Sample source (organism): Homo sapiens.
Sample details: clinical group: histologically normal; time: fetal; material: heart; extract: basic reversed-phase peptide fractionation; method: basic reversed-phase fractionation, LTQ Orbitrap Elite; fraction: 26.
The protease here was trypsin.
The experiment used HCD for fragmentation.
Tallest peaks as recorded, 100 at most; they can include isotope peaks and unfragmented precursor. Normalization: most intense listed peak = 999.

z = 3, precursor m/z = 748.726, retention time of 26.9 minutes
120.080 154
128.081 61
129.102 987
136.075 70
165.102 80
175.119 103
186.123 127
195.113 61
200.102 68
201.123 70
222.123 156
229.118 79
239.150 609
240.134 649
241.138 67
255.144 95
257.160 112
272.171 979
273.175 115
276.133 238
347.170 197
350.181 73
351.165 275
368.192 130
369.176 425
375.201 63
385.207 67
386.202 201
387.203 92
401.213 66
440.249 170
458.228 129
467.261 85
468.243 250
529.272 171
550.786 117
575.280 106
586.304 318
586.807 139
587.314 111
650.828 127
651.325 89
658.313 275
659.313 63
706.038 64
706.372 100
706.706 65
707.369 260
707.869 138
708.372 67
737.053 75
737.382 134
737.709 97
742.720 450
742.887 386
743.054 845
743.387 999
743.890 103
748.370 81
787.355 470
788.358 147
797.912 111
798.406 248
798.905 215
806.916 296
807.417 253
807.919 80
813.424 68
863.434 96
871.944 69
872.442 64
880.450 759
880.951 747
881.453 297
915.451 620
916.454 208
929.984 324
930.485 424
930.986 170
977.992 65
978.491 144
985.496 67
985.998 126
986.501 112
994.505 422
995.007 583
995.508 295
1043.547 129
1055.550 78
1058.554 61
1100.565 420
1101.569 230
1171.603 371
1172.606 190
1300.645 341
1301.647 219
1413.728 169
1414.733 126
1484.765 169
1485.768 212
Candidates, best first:
#1 QKEVFQALEAGKKEEQEPR 0.99
Modified residues: none | Chemical formula: C97H158N28O33 | Matched intensity: 88%
Peak labels: y1 175.119, y2 272.171, y3 401.213, y4 529.272, y5 658.313, y6 787.355, y7 915.451, y7^2+ 458.228, y8 1043.547, y9 1100.565, y9^2+ 550.786, y10 1171.603, y10^2+ 586.304, y11 1300.645, y11^2+ 650.828, y12 1413.728, y12^2+ 707.369, y13 1484.765, y13^2+ 742.887, y14^2+ 806.916, y15^2+ 880.450, y16^2+ 929.984, y17^2+ 994.505, y18^2+ 1058.554, y18^3+ 706.038, b2 257.160, b3 386.202, y2-17 255.144, y14-18^2+ 797.912, y14-17^2+ 798.406, y15-17^2+ 871.944, y17-18^2+ 985.496, y17-17^2+ 985.998, b2-18 239.150, b2-17 240.134, b2-18^2+ 120.080, b3-18 368.192, b3-17 369.176, b4-18 467.261, b4-17 468.243, b7-18 813.424, b9-18 1055.550, b17-18^2+ 977.992, b17-17^2+ 978.491, precursor-18^3+ 742.720, precursor-17^3+ 743.054, GK internal 186.123, QA internal 200.102, EV-28 internal 201.123, EV internal 229.118, FQ internal 276.133, FQA internal 347.170, VFQ internal 375.201, ALEA internal 385.207, b2-17 iso1 241.138, y2 iso1 273.175, b3 iso1 387.203, y10^2+ iso1 586.807, y10^2+ iso2 587.314, y11^2+ iso1 651.325, y5 iso1 659.313, y18^3+ iso1 706.372, y18^3+ iso2 706.706, y12^2+ iso1 707.869, y12^2+ iso2 708.372, precursor-17^3+ iso1 743.387, y6 iso1 788.358, y14-17^2+ iso1 798.905, y14^2+ iso1 807.417, y14^2+ iso2 807.919, y15-17^2+ iso1 872.442, y15^2+ iso1 880.951, y15^2+ iso2 881.453, y7 iso1 916.454, y16^2+ iso1 930.485, y16^2+ iso2 930.986, y17-17^2+ iso1 986.501, y17^2+ iso1 995.007, y17^2+ iso2 995.508, y9 iso1 1101.569, y10 iso1 1172.606, y11 iso1 1301.647, y12 iso1 1414.733, y13 iso1 1485.768